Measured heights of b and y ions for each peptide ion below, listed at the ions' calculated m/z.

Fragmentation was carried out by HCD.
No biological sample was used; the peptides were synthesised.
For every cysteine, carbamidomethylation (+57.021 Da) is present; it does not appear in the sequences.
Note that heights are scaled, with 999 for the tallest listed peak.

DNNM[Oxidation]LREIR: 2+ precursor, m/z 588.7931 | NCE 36
175.119	491	y1
230.077	176	b2
287.177	7	y4^2
288.203	999	y2
343.719	79	y5^2
344.120	72	b3
417.246	126	y3
474.258	18	y7^2
491.155	18	b4
531.280	134	y8^2
686.431	15	y5
760.341	17	b6
889.383	85	b7
1002.467	18	b8

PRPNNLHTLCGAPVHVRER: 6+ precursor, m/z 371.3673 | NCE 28
127.584	6	b2^2
175.119	100	y1
232.802	21	y5^3
233.132	29	b4^2
254.161	105	b2
277.152	22	b7^3
280.169	61	y4^2
290.154	24	b5^2
298.175	184	y7^3
304.162	19	y2
310.835	32	b8^3
348.530	32	b9^3
348.699	418	y5^2
394.205	26	y10^3
398.233	257	y6^2
401.873	12	b10^3
415.225	87	b7^2
446.759	999	y7^2
460.263	9	y3
465.257	29	b4
465.749	178	b8^2
482.278	38	y8^2
510.789	122	y9^2
522.291	98	b9^2
559.331	25	y4
579.300	52	b5
590.804	62	y10^2
602.306	25	b10^2
630.817	97	b11^2
647.346	20	y11^2
657.343	7	y17^3
666.336	11	b12^2
692.384	49	b6
696.390	11	y5
697.870	12	y12^2
829.443	8	b7

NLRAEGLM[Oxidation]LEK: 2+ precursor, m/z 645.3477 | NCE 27
147.113	999	y1
228.134	99	b2
276.155	544	y2
377.714	112	b7^2
384.235	157	b3
389.239	423	y3
451.232	920	b8^2
455.272	76	b4
507.774	225	b9^2
531.784	70	y9^2
536.275	161	y4
572.295	236	b10^2
584.315	357	b5
588.326	77	y10^2
641.337	134	b6
649.359	35	y5
706.380	257	y6
754.421	604	b7
835.423	47	y7
901.456	807	b8
906.460	168	y8
1014.540	502	b9
1062.561	47	y9
1143.583	867	b10

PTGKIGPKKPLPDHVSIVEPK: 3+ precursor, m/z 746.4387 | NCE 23
147.113	64	y1
199.108	43	b2
244.166	776	y2
373.208	35	y3
384.224	155	b4
454.290	86	b9^2
454.764	79	y8^2
497.308	125	b5
554.330	72	b6
559.358	238	b11^2
560.803	199	y10^2
665.398	364	b13^2
672.393	123	y6
729.919	60	y13^2
733.928	96	b14^2
771.461	46	y7
783.462	120	b15^2
826.978	33	b16^2
842.493	101	y15^2
871.004	248	y16^2
883.520	47	b17^2
907.572	118	b9
908.520	166	y8
927.546	225	y17^2
933.054	148	b18^2
997.575	999	b19^2
1020.104	70	y19^2
1117.709	66	b11
1120.600	151	y10
1329.789	34	b13
1330.737	53	y12

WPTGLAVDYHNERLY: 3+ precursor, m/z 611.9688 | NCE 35
182.081	173	y1
284.139	123	b2
295.165	37	y2
385.187	92	b3
416.209	654	y6^2
451.266	173	y3
497.741	796	y7^2
555.254	315	y8^2
580.309	209	y4
604.788	305	y9^2
626.330	41	b6
640.307	539	y10^2
694.352	999	y5
696.849	232	y11^2
725.360	558	y12^2
775.884	348	y13^2
824.410	459	y14^2
831.411	606	y6
840.425	64	b8
994.474	507	y7
1109.501	670	y8
1208.569	318	y9
1279.607	303	y10
1392.691	28	y11
1449.712	70	y12
1550.760	36	y13

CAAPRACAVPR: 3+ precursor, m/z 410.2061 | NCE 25
136.589	2	y2^2
175.119	13	y1
186.124	1	y3^2
232.075	108	b2
272.172	43	y2
278.637	5	b5^2
301.658	2	y5^2
303.112	76	b3
314.155	3	b6^2
371.240	14	y3
394.171	4	b7^2
415.227	27	y7^2
429.689	4	b8^2
442.277	21	y4
463.753	630	y8^2
499.272	999	y9^2
534.790	525	y10^2
556.266	6	b5
602.308	7	y5
627.303	5	b6
673.345	12	y6
858.371	3	b8
957.439	1	b9

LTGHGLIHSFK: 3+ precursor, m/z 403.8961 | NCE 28
147.113	180	y1
215.139	174	b2
259.640	138	y4^2
294.181	218	y2
316.182	36	y5^2
381.213	332	y3
401.235	119	y7^2
415.238	67	b8^2
458.754	36	b9^2
466.241	111	b5
469.764	711	y8^2
498.275	634	y9^2
518.272	286	y4
532.288	49	b10^2
548.799	999	y10^2
579.325	193	b6
631.356	176	y5
692.409	41	b7
744.440	87	y6
801.462	625	y7

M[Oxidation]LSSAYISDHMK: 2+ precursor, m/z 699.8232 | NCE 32
147.113	270	y1
261.127	999	b2
278.153	115	y2
348.159	231	b3
415.212	458	y3
530.239	106	y4
569.763	57	y10^2
617.271	498	y5
626.306	58	y11^2
669.291	42	b6
730.355	375	y6
893.419	516	y7
964.456	299	y8
1051.488	510	y9
1138.520	995	y10
1251.604	70	y11

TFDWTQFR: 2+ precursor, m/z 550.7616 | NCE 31
175.119	55	y1
249.123	172	b2
322.187	52	y2
364.150	151	b3
369.190	9	y5^2
450.246	91	y3
500.238	5	y7^2
550.230	10	b4
551.294	330	y4
651.277	5	b5
737.373	448	y5
852.400	999	y6
999.468	46	y7